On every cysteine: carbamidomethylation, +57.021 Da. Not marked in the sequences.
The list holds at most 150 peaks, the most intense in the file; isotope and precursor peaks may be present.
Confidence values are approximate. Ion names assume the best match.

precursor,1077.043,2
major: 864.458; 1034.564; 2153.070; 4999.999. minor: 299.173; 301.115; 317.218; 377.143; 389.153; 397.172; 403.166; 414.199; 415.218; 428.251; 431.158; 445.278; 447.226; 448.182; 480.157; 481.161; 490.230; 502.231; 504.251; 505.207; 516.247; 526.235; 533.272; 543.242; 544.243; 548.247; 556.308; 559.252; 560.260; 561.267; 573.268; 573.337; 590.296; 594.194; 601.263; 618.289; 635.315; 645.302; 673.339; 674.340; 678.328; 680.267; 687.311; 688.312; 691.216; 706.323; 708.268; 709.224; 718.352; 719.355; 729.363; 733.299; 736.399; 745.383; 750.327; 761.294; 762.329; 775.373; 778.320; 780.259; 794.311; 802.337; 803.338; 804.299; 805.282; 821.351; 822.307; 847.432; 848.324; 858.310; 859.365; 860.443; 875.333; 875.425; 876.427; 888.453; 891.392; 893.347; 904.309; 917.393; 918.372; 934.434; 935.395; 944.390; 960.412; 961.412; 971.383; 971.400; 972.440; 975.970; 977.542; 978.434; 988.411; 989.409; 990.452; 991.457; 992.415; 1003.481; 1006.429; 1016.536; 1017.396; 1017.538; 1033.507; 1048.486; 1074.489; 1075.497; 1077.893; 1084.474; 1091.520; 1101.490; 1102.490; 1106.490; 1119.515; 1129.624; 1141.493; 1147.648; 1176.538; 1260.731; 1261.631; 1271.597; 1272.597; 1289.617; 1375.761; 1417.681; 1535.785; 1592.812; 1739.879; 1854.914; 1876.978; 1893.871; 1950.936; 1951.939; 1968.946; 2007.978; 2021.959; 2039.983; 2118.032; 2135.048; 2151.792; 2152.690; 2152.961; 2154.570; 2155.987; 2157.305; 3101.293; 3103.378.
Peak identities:
| m/z | ion |
|---|---|
| 317.218 | y3 |
| 445.278 | y4 |
| 573.337 | y5 |
| 736.399 | y6 |
| 864.458 | y7 |
| 977.542 | y8 |
| 1034.564 | y9 |
| 1147.648 | y10 |
| 1260.731 | y11 |
| 1375.761 | y12 |
| 1535.785 | y13 |
| 1592.812 | y14 |
| 1739.879 | y15 |
| 1854.914 | y16 |
| 1968.946 | y17 |
| 2039.983 | y18 |
| 299.173 | b3 |
| 414.199 | b4 |
| 561.267 | b5 |
| 618.289 | b6 |
| 778.320 | b7 |
| 893.347 | b8 |
| 1006.429 | b9 |
| 1119.515 | b10 |
| 1176.538 | b11 |
| 1289.617 | b12 |
| 1417.681 | b13 |
| 1893.871 | b17 |
| 428.251 | y4-NH3 |
| 556.308 | y5-NH3 |
| 847.432 | y7-NH3 |
| 1950.936 | y17-H2O |
| 975.970 | y17-H2O++ |
| 2021.959 | y18-H2O |
| 397.172 | b4-NH3 |
| 601.263 | b6-NH3 |
| 761.294 | b7-NH3 |
| 875.333 | b8-H2O |
| 533.272 | a5 |
| 590.296 | a6 |
| 750.327 | a7 |
| 978.434 | a9 |
| 1091.520 | a10 |
| 1261.631 | a12 |
| 2153.070 | precursor |
| 301.115 | AND internal |
| 377.143 | NDF internal |
| 448.182 | ANDF internal |
| 480.157 | DFGC internal |
| 502.231 | CDLI internal |
| 548.247 | QYQQ internal |
| 481.161 | DFGC internal isotope |
| 1951.939 | y17-H2O isotope |
Likeliest peptide: LANDFGCDLIGIQYQQGLK
Certainty: tentative
Not ruled out: IANDFGCDLIGIQYQQGLK (tentative)
The I/L forms fit the peaks equally well.

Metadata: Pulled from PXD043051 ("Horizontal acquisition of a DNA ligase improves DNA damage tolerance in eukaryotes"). Sample: Adineta vaga. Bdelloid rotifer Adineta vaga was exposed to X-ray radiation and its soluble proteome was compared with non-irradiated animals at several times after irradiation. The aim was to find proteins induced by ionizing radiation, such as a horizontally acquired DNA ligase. The protein sample was treated with trypsin for digestion. Instrument for these spectra: timsTOF Pro.